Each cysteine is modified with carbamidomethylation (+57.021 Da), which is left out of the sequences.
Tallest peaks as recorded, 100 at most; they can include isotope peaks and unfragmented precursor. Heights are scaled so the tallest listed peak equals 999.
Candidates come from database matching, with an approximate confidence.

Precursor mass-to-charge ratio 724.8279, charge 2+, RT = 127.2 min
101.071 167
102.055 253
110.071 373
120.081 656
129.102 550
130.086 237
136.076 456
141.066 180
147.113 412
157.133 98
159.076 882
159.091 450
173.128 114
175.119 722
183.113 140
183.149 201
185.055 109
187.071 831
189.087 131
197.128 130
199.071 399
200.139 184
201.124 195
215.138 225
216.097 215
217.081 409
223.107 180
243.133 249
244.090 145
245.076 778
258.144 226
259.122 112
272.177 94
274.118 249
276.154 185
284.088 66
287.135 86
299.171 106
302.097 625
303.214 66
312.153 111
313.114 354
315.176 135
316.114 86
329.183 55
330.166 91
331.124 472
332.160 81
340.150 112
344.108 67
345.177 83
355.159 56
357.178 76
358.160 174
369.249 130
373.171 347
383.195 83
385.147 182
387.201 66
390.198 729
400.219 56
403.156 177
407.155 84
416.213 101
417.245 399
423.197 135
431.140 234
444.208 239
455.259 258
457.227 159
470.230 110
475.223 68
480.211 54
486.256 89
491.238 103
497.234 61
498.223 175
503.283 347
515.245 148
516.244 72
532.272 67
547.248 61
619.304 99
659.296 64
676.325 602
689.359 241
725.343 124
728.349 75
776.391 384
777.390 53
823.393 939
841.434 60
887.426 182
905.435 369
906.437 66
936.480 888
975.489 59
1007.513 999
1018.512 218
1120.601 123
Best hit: DADELESWINEK
Estimated confidence: very strong
Molecular formula: C62H93N15O25
Precursor error: -3.8 ppm
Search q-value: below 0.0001
Source protein: Spectrin alpha chain (A0A5K4F8H0)
Protein positions: 54-65
Peak labels:
a2	159.076
b2	187.071
y3	390.198
b3	302.097
y1-18	129.102
immonium W	159.091
y1	147.113
y6	776.391
y7	905.435
y3-17	373.171
y4	503.283
immonium E	102.055
y5	689.359
y1-17	130.086
b4	431.140
y2-18	258.144
y8	1018.512
y2	276.154
y7-18	887.426
internal DEL	358.160
internal DEL-18	340.150
internal LES-18	312.153
internal LES	330.166
y4-17	486.256
internal ADE	316.114
internal INE	357.178
internal LESW	516.244
internal SWI	387.201
y7+i	906.437
b3-18	284.088
y6+i	777.390

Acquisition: Taxon: Schistosoma mansoni. Experimental condition: material: male head; time: adult, 45 days after mouse infection; sex: male. The protein sample was treated with trypsin for digestion.